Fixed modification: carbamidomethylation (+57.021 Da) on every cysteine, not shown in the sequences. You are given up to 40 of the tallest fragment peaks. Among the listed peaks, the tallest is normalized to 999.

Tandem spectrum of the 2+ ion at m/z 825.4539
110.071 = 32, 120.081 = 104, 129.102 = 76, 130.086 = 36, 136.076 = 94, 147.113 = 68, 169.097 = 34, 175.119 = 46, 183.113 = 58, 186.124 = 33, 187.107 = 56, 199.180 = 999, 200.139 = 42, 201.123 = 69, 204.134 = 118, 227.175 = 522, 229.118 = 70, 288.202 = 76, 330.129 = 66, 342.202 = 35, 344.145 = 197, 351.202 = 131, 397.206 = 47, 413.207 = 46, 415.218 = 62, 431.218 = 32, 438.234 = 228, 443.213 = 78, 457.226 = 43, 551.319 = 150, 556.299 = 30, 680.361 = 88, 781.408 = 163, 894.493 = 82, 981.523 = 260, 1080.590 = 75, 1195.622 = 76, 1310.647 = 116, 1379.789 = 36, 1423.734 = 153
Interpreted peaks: 199.18 a2, 227.18 b2, 981.52 y9, 438.23 y4, 344.15 internal LDD, 781.41 y7, 1423.73 y13, 551.32 y5, 351.20 y3, 204.13 y2, 1310.65 y12, 120.08 imm. F, 680.36 y6, 894.49 y8, 443.21 internal LDDV, 1195.62 y11, 129.10 y1-H2O, 1080.59 y10, 229.12 internal LD, 201.12 internal SL, 147.11 y1, 330.13 internal DDV, 415.22 internal DVSL, 183.11 internal SL-H2O, 187.11 y2-NH3, 457.23 internal ILDD, 130.09 y1-NH3, 342.20 internal ILD, 186.12 y2-H2O
Suggested sequence: IILDDVSLTELSFGK
Match confidence: firm, 99%
Chemical formula: C75H124N16O25 | Calculated mass: 1648.8924 Da | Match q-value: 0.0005 | Peptide ends: one end was not made by the enzyme

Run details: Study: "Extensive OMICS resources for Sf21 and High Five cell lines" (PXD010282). The study covers Spodoptera frugiperda and Trichoplusia ni. Sample details: strain: Sf21; material: cells; extract: tryptic peptides, high pH reversed-phase prefractionated; method: MaxQuant Andromeda peak list, HCD FTMS. The proteins underwent trypsin digestion. Fragment peaks have been charge-reduced to 1+ wherever their charge could be determined.